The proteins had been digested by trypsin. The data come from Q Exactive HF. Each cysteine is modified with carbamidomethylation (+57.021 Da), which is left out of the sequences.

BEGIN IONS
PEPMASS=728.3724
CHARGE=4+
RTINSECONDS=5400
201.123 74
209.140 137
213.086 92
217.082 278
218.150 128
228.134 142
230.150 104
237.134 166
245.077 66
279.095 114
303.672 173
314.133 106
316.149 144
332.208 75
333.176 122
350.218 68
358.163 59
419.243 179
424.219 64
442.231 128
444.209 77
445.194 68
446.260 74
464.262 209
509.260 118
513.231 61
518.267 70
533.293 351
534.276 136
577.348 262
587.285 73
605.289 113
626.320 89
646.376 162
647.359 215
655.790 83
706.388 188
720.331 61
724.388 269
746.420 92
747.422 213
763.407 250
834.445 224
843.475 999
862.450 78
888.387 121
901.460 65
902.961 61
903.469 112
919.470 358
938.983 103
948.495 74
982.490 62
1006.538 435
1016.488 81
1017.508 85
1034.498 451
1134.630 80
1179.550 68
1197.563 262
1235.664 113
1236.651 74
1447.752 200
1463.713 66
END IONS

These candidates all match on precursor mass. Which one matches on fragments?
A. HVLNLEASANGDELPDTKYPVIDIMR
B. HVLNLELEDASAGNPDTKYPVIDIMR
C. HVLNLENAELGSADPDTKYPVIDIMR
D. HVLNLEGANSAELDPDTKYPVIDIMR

HVLNLEGANSAELDPDTKYPVIDIMR (D).

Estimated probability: 99%
Ions assigned: 843.475 y7; 1034.498 b19++; 1006.538 y8; 217.082 int(DT); 724.388 y12++; 577.348 b5; 763.407 b7; 834.445 b8; 647.359 y5; 464.262 b4; 1447.752 y12; 706.388 b6; 419.243 y3; 237.134 b2; 228.134 int(LN); 209.140 a2; 534.276 y4; 442.231 int(PDTK); 509.260 b10-H2O++; 1235.664 y10; 605.289 int(PDTKY); 903.469 y15++ isotope; 314.133 int(PDT); 230.150 int(TK); 746.420 y6; 213.086 int(DP); 1017.508 b10-H2O; 1134.630 y9; 332.208 b3-H2O; 948.495 b9; 518.267 b10++; 350.218 b3; 1463.713 b14; 902.961 y15++; 358.163 int(ELD)